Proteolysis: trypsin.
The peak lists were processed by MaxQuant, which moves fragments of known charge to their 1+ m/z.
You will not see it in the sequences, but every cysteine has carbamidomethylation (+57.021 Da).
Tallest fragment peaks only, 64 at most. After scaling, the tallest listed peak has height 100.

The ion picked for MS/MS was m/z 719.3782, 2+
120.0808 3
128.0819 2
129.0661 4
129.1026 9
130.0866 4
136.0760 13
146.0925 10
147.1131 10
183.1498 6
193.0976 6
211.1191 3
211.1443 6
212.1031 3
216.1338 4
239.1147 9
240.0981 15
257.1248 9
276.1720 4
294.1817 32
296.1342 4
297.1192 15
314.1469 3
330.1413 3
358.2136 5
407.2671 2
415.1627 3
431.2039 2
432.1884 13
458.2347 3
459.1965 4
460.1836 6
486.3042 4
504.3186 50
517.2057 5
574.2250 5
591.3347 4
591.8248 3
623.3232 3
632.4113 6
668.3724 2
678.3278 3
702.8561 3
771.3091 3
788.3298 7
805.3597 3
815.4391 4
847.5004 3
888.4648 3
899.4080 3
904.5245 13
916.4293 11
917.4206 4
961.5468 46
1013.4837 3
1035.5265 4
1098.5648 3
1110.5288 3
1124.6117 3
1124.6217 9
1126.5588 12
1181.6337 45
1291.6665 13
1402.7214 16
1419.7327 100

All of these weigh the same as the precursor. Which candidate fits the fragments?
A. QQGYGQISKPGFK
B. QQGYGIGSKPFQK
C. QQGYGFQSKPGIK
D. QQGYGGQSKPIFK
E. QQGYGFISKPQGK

Option D. In terms of matched b and y ions, the counts are 9 for A, 8 for B, 8 for C, 12 for D and 8 for E.

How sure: 99%
Labelled peaks:
504.3186 → y4
961.5468 → y9
1181.6337 → y11
294.1817 → y2
297.1192 → b3-NH3
240.0981 → b2-NH3
904.5245 → y8
136.0760 → imm Y
1126.5588 → b11-H2O
916.4293 → b9-H2O
147.1131 → y1
129.1026 → y1-H2O
239.1147 → b2-H2O
257.1248 → b2
788.3298 → b8-H2O
460.1836 → b4-NH3
183.1498 → int. PI-CO
632.4113 → y5
211.1443 → int. PI
517.2057 → b5-NH3
574.2250 → b6-NH3
358.2136 → int. PIF
130.0866 → y1-NH3
296.1342 → b3-H2O
917.4206 → b9-NH3
216.1338 → int. SK
276.1720 → y2-H2O
459.1965 → b4-H2O
314.1469 → b3
1124.6117 → y10
330.1413 → int. GGQS
847.5004 → y7
1013.4837 → b10-H2O
120.0808 → imm F
407.2671 → y3